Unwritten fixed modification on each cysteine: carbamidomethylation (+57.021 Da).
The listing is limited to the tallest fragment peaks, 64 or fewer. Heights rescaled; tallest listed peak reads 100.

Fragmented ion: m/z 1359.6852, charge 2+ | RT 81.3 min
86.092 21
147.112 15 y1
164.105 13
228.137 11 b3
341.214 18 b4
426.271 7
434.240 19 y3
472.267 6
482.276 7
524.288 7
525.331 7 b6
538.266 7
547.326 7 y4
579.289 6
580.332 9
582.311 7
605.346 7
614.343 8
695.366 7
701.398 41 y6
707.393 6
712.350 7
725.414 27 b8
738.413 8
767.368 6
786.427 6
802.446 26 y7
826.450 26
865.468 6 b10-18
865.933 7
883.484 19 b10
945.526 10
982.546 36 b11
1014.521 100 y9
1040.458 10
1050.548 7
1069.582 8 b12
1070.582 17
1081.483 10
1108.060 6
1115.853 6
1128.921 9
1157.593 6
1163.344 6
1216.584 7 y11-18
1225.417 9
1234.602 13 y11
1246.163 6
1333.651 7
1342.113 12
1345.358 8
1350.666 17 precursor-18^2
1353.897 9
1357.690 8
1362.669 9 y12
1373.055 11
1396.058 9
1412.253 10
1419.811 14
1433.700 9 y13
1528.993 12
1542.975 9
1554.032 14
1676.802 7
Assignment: GGLLIAEATGVSDTAQGYPDTPGIWTK
Assignment confidence: 99%
Close rivals: none in contention
Modified residues: none
Mass error: +0.4 ppm
Explained intensity: 49%
Backbone bonds with an ion: 16 of 26
Protein match: Putative 12-oxophytodienoate reductase 11 (L484_014299, W9S0R4)
Location: 57-83
Neutral mass: 2717.356 Da

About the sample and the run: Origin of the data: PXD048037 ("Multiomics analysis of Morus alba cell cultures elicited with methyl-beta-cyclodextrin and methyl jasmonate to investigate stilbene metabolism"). Species of origin: Morus alba. Sample conditions: material: suspension culture cells; extract: total protein, phenol extraction, tryptic digest. The proteins were cleaved with trypsin. Fragmentation: CID; instrument: 6550 iFunnel Q-TOF LC/MS.